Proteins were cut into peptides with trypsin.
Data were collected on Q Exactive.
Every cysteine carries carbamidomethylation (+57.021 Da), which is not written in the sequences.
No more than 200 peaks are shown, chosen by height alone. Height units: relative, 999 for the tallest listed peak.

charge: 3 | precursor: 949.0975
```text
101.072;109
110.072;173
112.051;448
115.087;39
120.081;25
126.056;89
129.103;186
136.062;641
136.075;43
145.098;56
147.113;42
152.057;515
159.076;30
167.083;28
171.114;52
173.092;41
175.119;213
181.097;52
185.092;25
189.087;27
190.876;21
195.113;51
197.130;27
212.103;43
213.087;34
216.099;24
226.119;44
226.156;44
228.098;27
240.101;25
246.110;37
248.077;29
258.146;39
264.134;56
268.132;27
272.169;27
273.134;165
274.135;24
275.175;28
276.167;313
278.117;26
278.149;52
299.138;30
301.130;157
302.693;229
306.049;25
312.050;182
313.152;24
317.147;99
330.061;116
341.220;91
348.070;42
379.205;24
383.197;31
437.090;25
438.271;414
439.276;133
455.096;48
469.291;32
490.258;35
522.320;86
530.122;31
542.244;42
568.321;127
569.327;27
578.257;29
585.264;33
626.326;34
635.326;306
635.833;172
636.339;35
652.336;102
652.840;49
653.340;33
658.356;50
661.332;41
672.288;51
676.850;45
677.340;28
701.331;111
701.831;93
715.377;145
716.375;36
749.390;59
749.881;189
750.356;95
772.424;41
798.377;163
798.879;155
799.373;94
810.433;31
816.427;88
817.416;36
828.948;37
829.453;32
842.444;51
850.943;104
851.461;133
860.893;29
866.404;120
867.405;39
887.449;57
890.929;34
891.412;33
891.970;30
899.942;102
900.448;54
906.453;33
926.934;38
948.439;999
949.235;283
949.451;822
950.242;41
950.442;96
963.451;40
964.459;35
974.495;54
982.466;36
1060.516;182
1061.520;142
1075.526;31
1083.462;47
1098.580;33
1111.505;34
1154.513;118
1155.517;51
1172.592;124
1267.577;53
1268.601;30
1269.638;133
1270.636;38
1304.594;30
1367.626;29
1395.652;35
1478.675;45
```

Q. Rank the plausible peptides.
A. KPDEDSPQADAIQT(+79.97)PPTSATGPASQQK
Posterior probability: 99%

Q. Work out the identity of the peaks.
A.
101.072	Imm-Q
129.103	y(1)-H2O
147.113	y(1)
226.156	b(2)
258.146	y(2)-NH3
275.175	y(2)
490.258	y(4)
542.244	b(10)^2
585.264	b(5)
626.326	y(13)-H2O^2
635.326	y(13)^2
635.833	y(13)^2+i
636.339	y(13)^2+2i
658.356	y(6)
672.288	b(6)
676.850	y(14)-H3PO4^2
715.377	y(7)
716.375	y(7)+i
816.427	y(8)
887.449	y(9)
974.495	y(10)
1075.526	y(11)
1083.462	b(10)
1154.513	b(11)
1155.517	b(11)+i
1172.592	y(12)
1267.577	b(12)
1269.638	y(13)
1270.636	y(13)+i
1395.652	b(13)
1478.675	b(14)-H3PO4